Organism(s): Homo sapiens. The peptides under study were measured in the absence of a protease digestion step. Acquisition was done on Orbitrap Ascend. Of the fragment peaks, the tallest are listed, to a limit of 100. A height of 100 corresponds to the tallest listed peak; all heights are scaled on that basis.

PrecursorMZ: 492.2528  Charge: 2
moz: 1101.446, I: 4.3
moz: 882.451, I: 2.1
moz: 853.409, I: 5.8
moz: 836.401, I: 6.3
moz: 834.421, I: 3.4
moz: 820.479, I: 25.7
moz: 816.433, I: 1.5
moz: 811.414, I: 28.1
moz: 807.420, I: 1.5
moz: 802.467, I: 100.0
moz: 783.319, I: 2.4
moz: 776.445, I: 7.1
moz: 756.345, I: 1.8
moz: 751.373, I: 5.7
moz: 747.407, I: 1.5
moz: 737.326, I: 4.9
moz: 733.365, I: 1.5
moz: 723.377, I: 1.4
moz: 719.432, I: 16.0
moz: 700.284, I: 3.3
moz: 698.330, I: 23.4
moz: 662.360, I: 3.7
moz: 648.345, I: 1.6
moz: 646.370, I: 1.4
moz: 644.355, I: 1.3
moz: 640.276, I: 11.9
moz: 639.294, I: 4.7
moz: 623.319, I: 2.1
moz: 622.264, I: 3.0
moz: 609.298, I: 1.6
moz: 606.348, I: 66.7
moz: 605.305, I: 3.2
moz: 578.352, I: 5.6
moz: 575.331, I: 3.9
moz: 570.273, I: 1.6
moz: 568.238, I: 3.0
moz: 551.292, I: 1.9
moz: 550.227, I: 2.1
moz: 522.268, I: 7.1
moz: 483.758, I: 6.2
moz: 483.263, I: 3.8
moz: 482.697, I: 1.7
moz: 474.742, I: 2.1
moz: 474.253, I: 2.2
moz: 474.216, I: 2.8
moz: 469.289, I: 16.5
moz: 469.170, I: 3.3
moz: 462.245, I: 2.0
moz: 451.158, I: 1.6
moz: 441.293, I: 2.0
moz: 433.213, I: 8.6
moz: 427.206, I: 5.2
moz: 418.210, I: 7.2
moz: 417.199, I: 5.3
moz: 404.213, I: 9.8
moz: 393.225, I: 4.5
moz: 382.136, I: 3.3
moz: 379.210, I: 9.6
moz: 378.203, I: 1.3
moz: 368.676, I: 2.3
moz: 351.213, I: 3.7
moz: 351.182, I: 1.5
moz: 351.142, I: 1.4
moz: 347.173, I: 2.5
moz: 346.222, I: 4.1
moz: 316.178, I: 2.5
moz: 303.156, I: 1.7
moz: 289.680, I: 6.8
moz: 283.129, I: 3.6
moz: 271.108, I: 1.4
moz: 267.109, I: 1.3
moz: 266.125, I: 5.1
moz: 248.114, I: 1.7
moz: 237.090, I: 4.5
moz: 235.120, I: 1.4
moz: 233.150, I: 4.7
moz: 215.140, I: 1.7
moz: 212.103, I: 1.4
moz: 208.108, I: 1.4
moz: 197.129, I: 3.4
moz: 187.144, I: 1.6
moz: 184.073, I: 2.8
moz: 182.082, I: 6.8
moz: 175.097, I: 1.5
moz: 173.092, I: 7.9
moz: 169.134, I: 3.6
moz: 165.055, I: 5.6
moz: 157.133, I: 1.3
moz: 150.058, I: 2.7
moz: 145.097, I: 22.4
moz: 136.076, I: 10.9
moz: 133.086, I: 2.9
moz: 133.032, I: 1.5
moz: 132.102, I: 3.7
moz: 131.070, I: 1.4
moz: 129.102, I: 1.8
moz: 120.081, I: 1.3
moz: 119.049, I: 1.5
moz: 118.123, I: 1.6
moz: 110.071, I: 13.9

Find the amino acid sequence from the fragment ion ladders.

The precursor's neutral mass is 982.491 Da, given m/z 492.2528 and charge 2+.

Beginning at water plus a proton (19.018), read the y ions from the C-terminus:
y1 150.058: +131.040 = M
y2 237.090: +87.032 = S
y4 433.213: +196.123 = a gap that fits P + V (order open)
y5 570.273: +137.060 = H
y? 698.330: +128.057 = a gap that fits Q, or A + G (order open)
y? 811.414: +113.084 = L/I
y? 882.451: +71.037 = A
How far from the last y ion to MH+? 101.05 = T

b series read N-terminus first; origin at a proton (1.007):
b2 173.092: +172.085 = a gap that fits A + T (order open)
b? 551.292: +378.200 = a gap (residues unknown)
b? 648.345: +97.053 = P
MH+ less water exceeds the last b ion by 317.14, corresponding to a gap (residues unknown)

b 648.345 plus y 237.090 differs from the neutral mass plus two protons by 99.07 = V

From these steps alone: TAL(128.057 Da)HPVSM. Each L may be isoleucine.

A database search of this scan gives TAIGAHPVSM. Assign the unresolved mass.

GA weighs 128.059, for the gap of 128.057.
Whole peptide: calculated 982.491 Da, measured 982.491.

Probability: 0.99
What each peak is: 150.058 y1, 237.090 y2, 433.213 y4, 570.273 y5, 698.330 y7, 811.414 y8, 882.451 y9, 173.092 b2, 551.292 b6, 648.345 b7, 816.433 b9-H2O, 145.097 a2, 110.071 H immonium
Probable co-eluting peptide: DEHSVMTY (2+), giving 182.082 y1, 283.129 y2, 382.136 b3, 469.170 b4, 568.238 b5, 737.326 y6